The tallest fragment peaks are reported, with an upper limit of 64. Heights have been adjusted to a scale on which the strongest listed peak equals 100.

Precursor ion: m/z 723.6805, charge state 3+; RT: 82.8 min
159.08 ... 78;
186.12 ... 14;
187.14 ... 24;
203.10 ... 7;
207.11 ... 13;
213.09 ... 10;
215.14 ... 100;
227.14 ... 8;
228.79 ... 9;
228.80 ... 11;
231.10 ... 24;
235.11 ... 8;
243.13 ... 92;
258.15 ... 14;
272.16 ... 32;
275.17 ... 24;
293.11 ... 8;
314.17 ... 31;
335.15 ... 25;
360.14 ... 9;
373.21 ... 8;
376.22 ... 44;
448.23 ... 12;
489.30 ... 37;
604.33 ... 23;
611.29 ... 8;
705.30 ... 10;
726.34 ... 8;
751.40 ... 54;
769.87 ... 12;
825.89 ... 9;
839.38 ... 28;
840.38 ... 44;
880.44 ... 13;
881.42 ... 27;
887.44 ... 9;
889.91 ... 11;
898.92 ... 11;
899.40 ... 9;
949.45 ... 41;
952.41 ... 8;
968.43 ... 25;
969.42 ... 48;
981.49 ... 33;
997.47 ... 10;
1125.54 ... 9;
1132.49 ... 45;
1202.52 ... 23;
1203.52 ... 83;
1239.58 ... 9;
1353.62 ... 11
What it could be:
- SALTEEGKNNGSTEFDLTQK (99%)
PTMs: none | Precursor error: -1.7 ppm | Source protein: Large ribosomal subunit protein uL3 (rpl-3, P50880) | Position in protein: 290-309 | Taxon: Caenorhabditis elegans | Observed mass: 2168.020 Da | Order taken from the database: S1-A2, G7-K8, G11-S12, Q19-K20
Fragment matches: 159.08 is b2; 258.15 is y2-NH3; 272.16 is b3; 275.17 is y2; 360.14 is int(TEE); 373.21 is b4; 376.22 is y3; 489.30 is y4; 604.33 is y5; 611.29 is y11-H2O++; 751.40 is y6; 769.87 is y14++; 825.89 is y15-NH3++; 880.44 is y7; 889.91 is y16-H2O++; 898.92 is y16++; 949.45 is y17++; 981.49 is y8; 997.47 is y18-NH3++; 1125.54 is y10; 1239.58 is y11; 1353.62 is y12

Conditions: Source organism: Caenorhabditis elegans. Sample conditions: material: whole animals, neuronal proteins labelled by TurboID; genotype: pkc-1(nj3) loss of function; pan-neuronal TurboID; time: young adult; extract: streptavidin-enriched proteins, total peptides. Protein digestion was performed with trypsin. Acquired on Q Exactive HF with HCD.